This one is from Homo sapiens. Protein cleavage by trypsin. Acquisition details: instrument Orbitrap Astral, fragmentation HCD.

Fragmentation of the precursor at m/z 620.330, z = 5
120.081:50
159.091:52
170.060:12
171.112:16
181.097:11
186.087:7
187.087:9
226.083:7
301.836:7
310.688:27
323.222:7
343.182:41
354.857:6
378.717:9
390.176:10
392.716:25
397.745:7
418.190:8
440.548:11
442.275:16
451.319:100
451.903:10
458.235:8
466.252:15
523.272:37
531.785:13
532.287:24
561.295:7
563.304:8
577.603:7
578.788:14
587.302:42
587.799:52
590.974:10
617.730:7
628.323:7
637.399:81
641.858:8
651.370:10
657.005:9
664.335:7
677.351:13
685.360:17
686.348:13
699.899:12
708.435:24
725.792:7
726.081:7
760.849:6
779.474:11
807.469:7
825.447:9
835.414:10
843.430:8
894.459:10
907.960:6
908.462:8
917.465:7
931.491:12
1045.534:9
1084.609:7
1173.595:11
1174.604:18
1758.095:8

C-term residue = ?
Residue: lysine (K).

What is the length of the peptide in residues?
22 residues.

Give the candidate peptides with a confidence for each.
[TMTpro]-HQDVFNQPTLNSFMGLGQAAWK[TMTpro]
ID confidence: 99%

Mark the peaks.
120.081 = imm(F), 159.091 = imm(W), 171.112 = internal-GL, 186.087 = internal-GQ, 310.688 = y2-NH3²⁺, 343.182 = b3²⁺, 390.176 = internal-FNQ, 392.716 = b4²⁺, 442.275 = b1, 451.319 = y1, 466.252 = b5²⁺, 523.272 = b6²⁺, 578.788 = b7-NH3²⁺, 587.302 = b7²⁺, 587.799 = b7²⁺ iso1, 637.399 = y2, 677.351 = b9-H2O²⁺, 685.360 = b3, 686.348 = b9²⁺, 708.435 = y3, 779.474 = y4, 843.430 = b12²⁺, 907.960 = b13-H2O²⁺, 908.462 = b13-NH3²⁺, 931.491 = b5, 1045.534 = b6, 1173.595 = b7

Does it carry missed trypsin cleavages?
The peptide contains none.

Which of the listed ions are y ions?
y1, y2, y3 and y4.